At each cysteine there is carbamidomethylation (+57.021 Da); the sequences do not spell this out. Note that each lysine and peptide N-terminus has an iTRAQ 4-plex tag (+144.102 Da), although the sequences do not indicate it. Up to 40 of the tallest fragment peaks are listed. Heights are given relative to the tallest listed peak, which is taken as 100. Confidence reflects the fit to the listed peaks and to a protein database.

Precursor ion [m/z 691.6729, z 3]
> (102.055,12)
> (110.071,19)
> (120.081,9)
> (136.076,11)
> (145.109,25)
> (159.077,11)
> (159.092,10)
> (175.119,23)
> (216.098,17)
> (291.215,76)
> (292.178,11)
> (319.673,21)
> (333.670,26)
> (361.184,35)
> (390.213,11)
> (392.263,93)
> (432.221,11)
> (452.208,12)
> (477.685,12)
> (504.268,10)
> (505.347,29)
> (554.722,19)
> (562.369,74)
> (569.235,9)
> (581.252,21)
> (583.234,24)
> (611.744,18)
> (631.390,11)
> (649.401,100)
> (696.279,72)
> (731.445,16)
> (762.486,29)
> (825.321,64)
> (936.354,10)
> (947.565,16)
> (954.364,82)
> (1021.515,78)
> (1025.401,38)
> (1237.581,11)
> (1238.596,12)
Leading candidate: FCEDEEATGGALSGLTK (confidence 0.99)
Mods: only the fixed ones; Elemental formula: C82[13C]6H141N21[15N]2O32S; Share of listed intensity explained: 68%; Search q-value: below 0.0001; Observed mass: 2071.997 Da; Order not fixed by the main ion series: G9-A11
Peaks accounted for:
y(1) 291.215
y(2) 392.263
y(3) 505.347
y(4) 562.369
y(5) 649.401
y(6) 762.486
y(9) 947.565
b(1) 292.178
b(2) 452.208
b(3) 581.252
b(4) 696.279
b(5) 825.321
b(6) 954.364
b(7) 1025.401
y(5)-H2O 631.390
b(6)-H2O 936.354
internal-TG 159.077
internal-TGG 216.098
imm E 102.055
imm F 120.081
whole tag 145.109

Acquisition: Origin (species): Mus musculus. Pooled sperm proteins reduced with DTT, alkylated with iodoacetamide, trypsin digested overnight, iTRAQ labelled; analysed on a Q Exactive. Experimental condition: material: sperm; itraq mix: Cmtm4 knockout and wild type. Digestion enzyme: trypsin. The data come from Q Exactive.